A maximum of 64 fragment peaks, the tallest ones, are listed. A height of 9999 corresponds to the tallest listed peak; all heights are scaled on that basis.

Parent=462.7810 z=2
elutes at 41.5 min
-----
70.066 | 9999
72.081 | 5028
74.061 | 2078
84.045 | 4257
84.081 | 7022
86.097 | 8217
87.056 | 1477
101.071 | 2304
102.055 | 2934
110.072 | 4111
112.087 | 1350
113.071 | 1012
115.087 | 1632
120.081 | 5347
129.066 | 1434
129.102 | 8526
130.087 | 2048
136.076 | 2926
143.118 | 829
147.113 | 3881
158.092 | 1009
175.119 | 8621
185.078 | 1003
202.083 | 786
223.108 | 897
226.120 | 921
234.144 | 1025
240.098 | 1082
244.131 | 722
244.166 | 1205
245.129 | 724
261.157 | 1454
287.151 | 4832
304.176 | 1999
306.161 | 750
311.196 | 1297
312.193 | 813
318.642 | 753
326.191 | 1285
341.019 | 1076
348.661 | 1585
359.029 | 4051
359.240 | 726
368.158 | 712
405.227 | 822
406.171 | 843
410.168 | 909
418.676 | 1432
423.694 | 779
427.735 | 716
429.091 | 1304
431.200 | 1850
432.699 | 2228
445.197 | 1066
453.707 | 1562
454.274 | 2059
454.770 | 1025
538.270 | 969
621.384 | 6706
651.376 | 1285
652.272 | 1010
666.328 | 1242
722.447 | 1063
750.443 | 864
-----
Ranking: unassigned
Neutral mass: 923.547 Da

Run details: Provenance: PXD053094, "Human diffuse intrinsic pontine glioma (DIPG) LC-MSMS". The sample analysed here came from Homo sapiens. Sample conditions: material: anti-Flag immunoprecipitate from whole-cell lysate; extract: Flag affinity pull-down, SDS-PAGE gel bands. Enzyme: trypsin. Acquisition: HCD on Q Exactive HF.